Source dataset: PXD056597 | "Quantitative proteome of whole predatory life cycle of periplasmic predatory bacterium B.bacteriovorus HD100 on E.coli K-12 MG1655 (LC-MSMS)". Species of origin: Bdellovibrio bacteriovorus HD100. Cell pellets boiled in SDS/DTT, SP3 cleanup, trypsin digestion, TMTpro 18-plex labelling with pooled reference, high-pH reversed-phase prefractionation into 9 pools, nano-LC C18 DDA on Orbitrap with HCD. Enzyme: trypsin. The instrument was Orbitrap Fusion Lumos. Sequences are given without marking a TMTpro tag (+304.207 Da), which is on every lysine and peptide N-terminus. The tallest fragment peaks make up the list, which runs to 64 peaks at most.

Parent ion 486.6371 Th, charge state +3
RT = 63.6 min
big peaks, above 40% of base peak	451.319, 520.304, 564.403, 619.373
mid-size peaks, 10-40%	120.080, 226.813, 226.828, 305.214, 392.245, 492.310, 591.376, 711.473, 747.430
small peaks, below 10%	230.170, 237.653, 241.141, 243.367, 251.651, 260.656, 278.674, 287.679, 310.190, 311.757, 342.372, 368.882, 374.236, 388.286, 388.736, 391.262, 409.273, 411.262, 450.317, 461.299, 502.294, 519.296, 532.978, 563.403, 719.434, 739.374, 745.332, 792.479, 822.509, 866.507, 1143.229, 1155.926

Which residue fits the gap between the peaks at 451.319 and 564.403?
The gap comes to 113.084. The residue that fits is leucine or isoleucine (L/I), residue mass 113.084.

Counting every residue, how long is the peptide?
7 residues long.

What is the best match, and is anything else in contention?
SQVQFLK (99%)

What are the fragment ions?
{"y1": 451.319, "y2": 564.403, "y3": 711.473, "b1": 392.245, "b2": 520.304, "b3": 619.373, "b4": 747.430, "y4-NH3": 822.509, "b2-H2O": 502.294, "a2": 492.310, "a3": 591.376, "a4": 719.434, "Imm-F": 120.080, "tag ion": 305.214}

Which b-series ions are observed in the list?
b1, b2, b3 and b4.

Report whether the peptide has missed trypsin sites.
Missed cleavages: none.

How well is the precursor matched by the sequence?
A theoretical m/z of 486.6372 puts the error at -0.3 ppm.

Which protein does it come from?
Methylmalonate-semialdehyde dehydrogenase (mmsA, Q6MMT9), residues 326 to 332.